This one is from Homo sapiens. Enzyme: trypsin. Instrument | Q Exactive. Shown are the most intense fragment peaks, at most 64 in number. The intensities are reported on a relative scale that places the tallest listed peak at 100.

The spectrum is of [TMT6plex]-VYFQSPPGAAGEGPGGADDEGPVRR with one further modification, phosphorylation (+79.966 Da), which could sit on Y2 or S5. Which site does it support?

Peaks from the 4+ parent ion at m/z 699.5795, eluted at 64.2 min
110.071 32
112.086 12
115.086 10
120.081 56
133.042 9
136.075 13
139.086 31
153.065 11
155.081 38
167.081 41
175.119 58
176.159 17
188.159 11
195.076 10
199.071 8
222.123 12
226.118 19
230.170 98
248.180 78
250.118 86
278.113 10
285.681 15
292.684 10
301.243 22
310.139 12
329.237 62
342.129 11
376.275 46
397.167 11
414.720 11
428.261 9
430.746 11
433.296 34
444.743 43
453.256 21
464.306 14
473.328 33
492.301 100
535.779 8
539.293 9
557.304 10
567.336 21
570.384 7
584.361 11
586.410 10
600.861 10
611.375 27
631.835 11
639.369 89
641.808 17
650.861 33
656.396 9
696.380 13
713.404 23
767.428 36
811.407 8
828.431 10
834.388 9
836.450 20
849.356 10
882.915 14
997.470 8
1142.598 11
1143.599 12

With the modification at S5, the peptide reads [TMT6plex]-VYFQS[Phospho]PPGAAGEGPGGADDEGPVRR. Compatible with b_2 at 492.301, b_3 at 639.369 and b_4 at 767.428: S5. Not compatible: Y2.

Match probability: 0.99
What each peak is: 492.301: b_2, 230.170: whole tag, 639.369: b_3, 329.237: b_1, 175.119: y_1, 120.081: imm(F), 155.081: PG internal, 767.428: b_4, 611.375: a_3, 713.404: y_6, 301.243: a_1, 567.336: y_5-17, 836.450: b_5-98, 226.118: PGA internal, 641.808: y_13^2, 464.306: a_2, 882.915: y_19^2, 136.075: imm(Y), 696.380: y_6-17, 112.086: imm(R-17), 584.361: y_5, 414.720: y_7^2, 292.684: y_5^2, 828.431: y_7, 834.388: y_18^2, 997.470: y_9-17, 811.407: y_7-17